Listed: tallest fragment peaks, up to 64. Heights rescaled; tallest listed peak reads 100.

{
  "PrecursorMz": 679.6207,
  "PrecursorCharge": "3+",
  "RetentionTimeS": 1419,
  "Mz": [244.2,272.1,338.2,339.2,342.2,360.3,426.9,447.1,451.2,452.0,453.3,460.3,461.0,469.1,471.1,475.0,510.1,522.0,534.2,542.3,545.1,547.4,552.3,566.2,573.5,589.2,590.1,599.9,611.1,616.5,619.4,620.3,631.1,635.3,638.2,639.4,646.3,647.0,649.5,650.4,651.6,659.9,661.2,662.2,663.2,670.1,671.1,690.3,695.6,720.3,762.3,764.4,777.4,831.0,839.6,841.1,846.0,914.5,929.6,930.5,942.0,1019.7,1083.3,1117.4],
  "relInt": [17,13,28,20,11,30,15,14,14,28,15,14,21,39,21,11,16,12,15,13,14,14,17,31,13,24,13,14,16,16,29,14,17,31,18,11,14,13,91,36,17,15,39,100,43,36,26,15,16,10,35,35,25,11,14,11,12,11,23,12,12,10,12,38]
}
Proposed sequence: IDMSSNNGC(+47.98)M(+15.99)RDPTLYR - 85% or something unlisted - 15%
Monoisotopic mass: 2035.8398 Da | Matched intensity: 31% | Cleavages seen: 11 of 16 | From protein: Bifunctional glutamate/proline--tRNA ligase (EPRS1, P07814) | Protein positions: 342-358 | Neutral mass: 2035.840 Da | Order taken from the database: I1-M3, G8-M10, Y16-R17
Identified fragments: y2 = 338.2; y3 = 451.2; y4 = 552.3; y5 = 649.5; y6 = 764.4; y7(2+) = 461.0; y10(2+) = 638.2; y11(2+) = 695.6; y14(2+) = 839.6; b3 = 360.3; b4 = 447.1; b5 = 534.2; b7 = 762.3; b10 = 1117.4; b3-18 = 342.2; y5 M+1 = 650.4

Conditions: Taxon: Homo sapiens. Experimental condition: strain: HEK293T; material: cells; extract: anti-Flag affinity purification eluate, in-gel tryptic digest. Proteins were proteolysed with trypsin. The measurements used Orbitrap Fusion Lumos as the mass spectrometer and CID for fragmentation. MS2 resolution: low (0.5 m/z tolerance).